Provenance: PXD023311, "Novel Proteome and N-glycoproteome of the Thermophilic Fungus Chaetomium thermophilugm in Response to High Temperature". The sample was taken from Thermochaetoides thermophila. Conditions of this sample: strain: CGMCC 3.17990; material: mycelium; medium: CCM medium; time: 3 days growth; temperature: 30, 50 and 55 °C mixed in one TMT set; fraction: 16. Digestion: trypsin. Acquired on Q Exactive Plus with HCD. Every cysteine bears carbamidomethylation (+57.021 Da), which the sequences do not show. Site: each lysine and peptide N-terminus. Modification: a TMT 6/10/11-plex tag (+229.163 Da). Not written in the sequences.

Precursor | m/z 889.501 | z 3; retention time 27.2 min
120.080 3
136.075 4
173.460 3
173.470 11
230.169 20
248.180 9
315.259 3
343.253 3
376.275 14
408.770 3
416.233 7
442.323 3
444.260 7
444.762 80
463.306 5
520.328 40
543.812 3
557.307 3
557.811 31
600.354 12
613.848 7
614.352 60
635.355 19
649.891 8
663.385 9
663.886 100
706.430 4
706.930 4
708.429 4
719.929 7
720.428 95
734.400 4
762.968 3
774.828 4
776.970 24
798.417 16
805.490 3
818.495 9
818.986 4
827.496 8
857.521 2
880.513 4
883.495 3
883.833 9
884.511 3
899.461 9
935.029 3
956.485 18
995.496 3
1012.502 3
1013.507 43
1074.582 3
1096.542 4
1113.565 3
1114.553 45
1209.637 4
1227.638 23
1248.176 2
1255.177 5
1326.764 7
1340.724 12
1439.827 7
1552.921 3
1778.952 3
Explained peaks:
m/z 376.275: y1 +K
m/z 463.306: y2 +S
m/z 520.328: y3 +G
m/z 635.355: y4 +D
m/z 798.417: y5 +Y
m/z 899.461: y6 +T
m/z 956.485: y7 +G
m/z 1013.507: y8 +G
m/z 1114.553: y9 +T
m/z 1227.638: y10 +L
m/z 1340.724: y11 +L
m/z 416.233: b2 +AN[Deamidated]
m/z 444.762: b4^2+ +KD
m/z 557.811: b6^2+ +PE
m/z 614.352: b7^2+ +L
m/z 1326.764: b8 +V
m/z 663.886: b8^2+
m/z 720.428: b9^2+ +L
m/z 1552.921: b10 +L
m/z 776.970: b10^2+
m/z 827.496: b11^2+ +T
m/z 884.511: b13^2+ +GG
m/z 995.496: y8-18
m/z 1096.542: y9-18
m/z 1209.637: y10-18
m/z 818.495: b11-18^2+
m/z 818.986: b11-17^2+
m/z 883.495: p-18^3+
m/z 136.075: imm Y
m/z 230.169: cleaved tag
m/z 883.833: p-18^3+ iso1
Suggested sequence: AN[Deamidated]KDPELVLLTGGTYDGSK (98%)
PTMs: deamidation on N2
Chemical formula: C110[13C]12H199N24[15N]3O38
Monoisotopic mass: 2665.4783 Da
Matched intensity: 82%
Backbone bonds with an ion: 15 of 18
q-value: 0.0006
Protein: L-glutamate gamma-semialdehyde dehydrogenase (CTHT_0060010, G0SEX2)
Protein positions: 392-410
Measured neutral mass: 2665.481 Da
Order not shown by the fragments: A1-N2, K3-D4, P5-E6